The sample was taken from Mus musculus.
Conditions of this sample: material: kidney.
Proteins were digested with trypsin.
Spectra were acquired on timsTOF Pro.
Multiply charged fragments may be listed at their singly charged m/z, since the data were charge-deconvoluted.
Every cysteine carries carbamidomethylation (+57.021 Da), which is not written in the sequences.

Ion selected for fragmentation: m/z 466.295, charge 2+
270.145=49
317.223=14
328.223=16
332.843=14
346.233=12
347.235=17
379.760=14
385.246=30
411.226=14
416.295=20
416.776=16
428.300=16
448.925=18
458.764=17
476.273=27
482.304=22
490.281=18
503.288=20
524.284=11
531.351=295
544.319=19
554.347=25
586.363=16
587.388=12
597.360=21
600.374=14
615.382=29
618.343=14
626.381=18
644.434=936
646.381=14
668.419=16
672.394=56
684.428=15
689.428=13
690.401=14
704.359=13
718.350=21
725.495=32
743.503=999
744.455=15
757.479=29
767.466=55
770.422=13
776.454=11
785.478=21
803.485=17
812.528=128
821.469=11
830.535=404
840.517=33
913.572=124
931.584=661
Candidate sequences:
1. TSVIK[hydroxyisobutyryl]GIK (prob. 0.90)
Calculated mass: 930.5750 Da; Intensity explained: 83%; Bonds covered: 7 of 7
Peak labels: b3-H2O at 270.145, y3 at 317.223, int. IK[hydroxyisobutyryl] at 328.223, int. IK[hydroxyisobutyryl]G at 385.246, y4 at 531.351, b5-H2O at 597.360, y5 at 644.434, b6 at 672.394, y6 at 743.503, a7 at 757.479, b7-H2O at 767.466, b7 at 785.478, y7-H2O at 812.528, y7 at 830.535, precursor at 931.584